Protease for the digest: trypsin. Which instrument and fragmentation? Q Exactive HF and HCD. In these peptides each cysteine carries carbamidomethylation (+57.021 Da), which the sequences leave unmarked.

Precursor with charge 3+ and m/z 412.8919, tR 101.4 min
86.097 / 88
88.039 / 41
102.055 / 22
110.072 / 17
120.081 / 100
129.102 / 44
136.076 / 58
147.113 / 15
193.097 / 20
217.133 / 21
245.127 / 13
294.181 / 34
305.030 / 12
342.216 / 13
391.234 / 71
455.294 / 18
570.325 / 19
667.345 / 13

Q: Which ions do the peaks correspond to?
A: 147.113 is y1 | 294.181 is y2 | 391.234 is y3 | 667.345 is y5 | 342.216 is b3 | 455.294 is b4 | 570.325 is b5 | 129.102 is y1-H2O | 217.133 is internal PF-CO | 245.127 is internal PF | 86.097 is L/I immonium | 88.039 is D immonium | 102.055 is E immonium | 120.081 is F immonium

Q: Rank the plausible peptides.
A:
#1 KVNIDFEPFK (very strong, 99%)

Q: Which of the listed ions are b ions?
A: b3, b4 and b5.

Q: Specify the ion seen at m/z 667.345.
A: That's y5 at m/z 667.345, in other words the last 5 residues (FEPFK), charge 1+.